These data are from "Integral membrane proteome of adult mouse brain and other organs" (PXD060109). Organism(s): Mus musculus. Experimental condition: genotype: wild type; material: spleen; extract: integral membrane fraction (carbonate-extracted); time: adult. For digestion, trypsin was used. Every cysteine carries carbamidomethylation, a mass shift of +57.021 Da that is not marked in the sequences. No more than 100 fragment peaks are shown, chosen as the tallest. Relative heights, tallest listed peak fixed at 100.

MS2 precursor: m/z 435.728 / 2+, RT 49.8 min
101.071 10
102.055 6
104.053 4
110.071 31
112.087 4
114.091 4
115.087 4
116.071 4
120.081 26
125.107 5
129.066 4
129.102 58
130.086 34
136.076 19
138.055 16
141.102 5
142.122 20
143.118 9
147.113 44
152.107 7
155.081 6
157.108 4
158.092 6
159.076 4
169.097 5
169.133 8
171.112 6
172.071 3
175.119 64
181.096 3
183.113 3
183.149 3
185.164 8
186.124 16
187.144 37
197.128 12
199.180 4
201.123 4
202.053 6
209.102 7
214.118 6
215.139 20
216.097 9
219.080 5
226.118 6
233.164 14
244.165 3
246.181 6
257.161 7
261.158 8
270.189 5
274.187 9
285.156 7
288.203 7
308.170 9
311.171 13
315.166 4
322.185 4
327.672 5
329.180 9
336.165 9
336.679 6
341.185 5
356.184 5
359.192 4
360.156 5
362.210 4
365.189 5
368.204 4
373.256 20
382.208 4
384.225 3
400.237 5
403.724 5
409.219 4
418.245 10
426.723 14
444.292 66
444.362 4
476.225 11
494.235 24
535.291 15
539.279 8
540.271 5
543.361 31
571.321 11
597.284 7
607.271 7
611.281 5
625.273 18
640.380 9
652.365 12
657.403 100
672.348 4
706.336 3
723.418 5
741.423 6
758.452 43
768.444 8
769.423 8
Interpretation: [+27.9949]-IGHTGMVK
P(correct): 90%
Theoretical neutral mass: 869.4429 Da
Intensity explained: 28%
Backbone bonds with an ion: 6 of 7
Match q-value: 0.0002
Protein's organism: Mus musculus
Neutral mass: 869.441 Da
Order taken from the database: T4-G5
Fragment annotation:
imm M	104.053
imm H	110.071
a1	114.091
y1-H2O	129.102
y1-NH3	130.086
y1	147.113
a2	171.112
b2-H2O	181.096
y2	246.181
a3	308.170
y6-H2O²⁺	327.672
b3	336.165
y6²⁺	336.679
y7-H2O²⁺	356.184
y7²⁺	365.189
p-H2O²⁺	426.723
b5-H2O	476.225
b5	494.235
y5	535.291
a6	597.284
b6-H2O	607.271
b6	625.273
y6	672.348
b7-H2O	706.336